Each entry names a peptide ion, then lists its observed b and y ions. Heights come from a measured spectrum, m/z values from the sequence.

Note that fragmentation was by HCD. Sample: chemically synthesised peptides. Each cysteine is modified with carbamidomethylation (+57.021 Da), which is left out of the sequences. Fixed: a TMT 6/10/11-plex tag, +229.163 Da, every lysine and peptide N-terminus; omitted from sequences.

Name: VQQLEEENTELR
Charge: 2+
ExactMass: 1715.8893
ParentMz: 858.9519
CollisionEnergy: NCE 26
msms:
  175.119: 0.510  # y1
  288.203: 1.000  # y2
  329.239: 0.860  # b1
  417.246: 0.060  # y3
  457.297: 0.440  # b2
  518.293: 0.060  # y4
  585.356: 0.330  # b3
  632.336: 0.310  # y5
  698.440: 0.290  # b4
  761.379: 0.290  # y6
  827.482: 0.450  # b5
  890.421: 0.300  # y7
  956.525: 0.320  # b6
  1019.464: 0.210  # y8
  1085.568: 0.260  # b7
  1132.548: 0.190  # y9
  1199.611: 0.110  # b8
  1260.607: 0.170  # y10
  1300.658: 0.080  # b9
  1388.665: 0.390  # y11
  1429.701: 0.400  # b10
  1542.785: 0.140  # b11

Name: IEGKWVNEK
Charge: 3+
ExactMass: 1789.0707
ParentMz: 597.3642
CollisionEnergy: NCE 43
msms:
  343.254: 0.710  # b1
  376.276: 1.000  # y1
  443.792: 0.340  # b4++
  472.297: 0.530  # b2
  505.318: 0.360  # y2
  529.318: 0.190  # b3
  536.831: 0.220  # b5++
  586.366: 0.100  # b6++
  619.361: 0.740  # y3
  643.387: 0.130  # b7++
  659.898: 0.130  # y7++
  707.908: 0.060  # b8++
  718.430: 0.370  # y4
  724.419: 0.090  # y8++
  886.576: 0.090  # b4
  904.509: 0.230  # y5

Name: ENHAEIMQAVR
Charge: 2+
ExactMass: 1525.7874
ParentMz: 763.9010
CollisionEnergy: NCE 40
msms:
  175.119: 0.530  # y1
  274.187: 0.200  # y2
  345.224: 0.100  # y3
  359.213: 0.410  # b1
  405.701: 1.000  # b5++
  462.243: 0.620  # b6++
  473.256: 0.310  # b2
  527.777: 0.190  # y9++
  591.792: 0.190  # b8++
  604.324: 0.130  # y5
  610.315: 0.320  # b3
  627.311: 0.100  # b9++
  681.352: 0.190  # b4
  717.408: 0.280  # y6
  810.394: 0.390  # b5
  846.450: 0.190  # y7
  917.487: 0.360  # y8
  923.478: 0.150  # b6
  1054.519: 0.310  # b7
  1168.589: 0.220  # y10
  1182.578: 0.080  # b8
  1253.615: 0.070  # b9

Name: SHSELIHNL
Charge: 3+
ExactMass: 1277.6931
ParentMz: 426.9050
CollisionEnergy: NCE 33
msms:
  132.102: 0.160  # y1
  227.634: 0.290  # b2++
  246.145: 0.110  # y2
  271.150: 0.170  # b3++
  317.202: 0.180  # b1
  335.672: 0.620  # b4++
  369.711: 0.030  # y6++
  383.204: 0.560  # y3
  392.214: 1.000  # b5++
  448.756: 0.110  # b6++
  454.261: 0.310  # b2
  496.288: 0.070  # y4
  541.293: 0.060  # b3
  609.372: 0.040  # y5
  670.336: 0.230  # b4
  783.420: 0.410  # b5
  896.504: 0.250  # b6

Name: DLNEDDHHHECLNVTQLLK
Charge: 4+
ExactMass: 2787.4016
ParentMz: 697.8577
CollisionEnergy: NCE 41
msms:
  345.197: 0.150  # b1
  376.276: 1.000  # y1
  458.281: 0.080  # b2
  489.360: 1.000  # y2
  491.218: 0.130  # b10+++
  534.743: 0.110  # b7++
  544.562: 0.260  # b11+++
  572.324: 0.060  # b3
  602.444: 0.430  # y3
  603.273: 0.240  # b8++
  620.271: 0.200  # b13+++
  671.802: 0.180  # b9++
  701.367: 0.080  # b4
  730.502: 0.180  # y4
  736.324: 0.350  # b10++
  816.394: 0.250  # b5
  831.550: 0.130  # y5
  872.881: 0.060  # b12++
  929.902: 0.190  # b13++
  931.421: 0.430  # b6
  1068.479: 0.190  # b7
  1205.538: 0.070  # b8

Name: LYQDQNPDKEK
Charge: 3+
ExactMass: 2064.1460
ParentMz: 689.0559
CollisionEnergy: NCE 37
msms:
  343.254: 0.667  # b1
  376.276: 0.428  # y1
  431.792: 1.000  # y3++
  505.318: 0.238  # y2
  506.318: 0.333  # b2
  537.832: 0.619  # y5++
  594.853: 0.190  # y6++
  634.376: 0.238  # b3
  658.882: 0.381  # y7++
  716.396: 0.143  # y8++
  749.403: 0.857  # b4
  780.425: 0.095  # y9++
  780.925: 0.143  # b9++
  845.446: 0.095  # b10++
  861.957: 0.286  # y10++
  862.576: 0.095  # y3
  877.462: 0.238  # b5
  991.505: 0.286  # b6
  1074.656: 0.286  # y5
  1088.557: 0.048  # b7
  1188.699: 0.048  # y6
  1203.584: 0.381  # b8